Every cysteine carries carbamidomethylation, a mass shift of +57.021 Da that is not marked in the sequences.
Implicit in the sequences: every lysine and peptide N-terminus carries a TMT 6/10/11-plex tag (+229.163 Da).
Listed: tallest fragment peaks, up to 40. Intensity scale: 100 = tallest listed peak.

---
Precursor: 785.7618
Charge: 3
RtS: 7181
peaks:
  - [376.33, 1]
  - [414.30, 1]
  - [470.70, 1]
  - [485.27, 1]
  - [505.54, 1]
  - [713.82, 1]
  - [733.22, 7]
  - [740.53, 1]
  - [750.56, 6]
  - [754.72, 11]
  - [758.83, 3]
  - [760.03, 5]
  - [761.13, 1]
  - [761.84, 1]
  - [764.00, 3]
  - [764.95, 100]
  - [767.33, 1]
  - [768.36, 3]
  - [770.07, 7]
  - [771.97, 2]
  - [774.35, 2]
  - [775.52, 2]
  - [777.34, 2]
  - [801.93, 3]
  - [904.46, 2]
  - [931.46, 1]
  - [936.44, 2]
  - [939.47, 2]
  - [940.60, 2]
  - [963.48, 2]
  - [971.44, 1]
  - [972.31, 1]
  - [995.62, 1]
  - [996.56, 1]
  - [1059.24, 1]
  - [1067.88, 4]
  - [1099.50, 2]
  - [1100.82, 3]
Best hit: ALAGPDQGITEILM(ox)NRPSAR - high, 90%
Molecular formula: C97[13C]4H172N29[15N]O32S
Calculated monoisotopic mass: 2354.2579 Da
Precursor mass error: +2.4 ppm
Matched intensity: 7%
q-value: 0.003
From protein: Enoyl-CoA hydratase domain-containing protein 2, mitochondrial (ECHDC2, Q86YB7)
Protein positions: 34-53
Species: Homo sapiens
Precursor neutral mass: 2354.264 Da
Ions assigned: {"b8": 939.47, "b13^2+ or b6": 754.72}

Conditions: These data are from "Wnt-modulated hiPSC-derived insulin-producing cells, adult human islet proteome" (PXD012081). The specimen is from Homo sapiens. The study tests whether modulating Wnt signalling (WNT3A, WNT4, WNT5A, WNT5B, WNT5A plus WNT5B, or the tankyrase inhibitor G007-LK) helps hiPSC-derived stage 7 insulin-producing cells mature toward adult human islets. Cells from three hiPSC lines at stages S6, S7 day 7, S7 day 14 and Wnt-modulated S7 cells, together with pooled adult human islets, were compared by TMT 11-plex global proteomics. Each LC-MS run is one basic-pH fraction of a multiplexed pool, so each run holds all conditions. Sample details: run type: fraction series; material: hiPSC-derived pancreatic endocrine cells and adult pancreatic islets (mixed in TMT pool); extract: basic pH reversed-phase peptide fraction. The peptides result from digestion with trypsin. These are CID spectra acquired on Orbitrap Fusion. Fragments were measured at unit resolution, so match them within 0.5 m/z.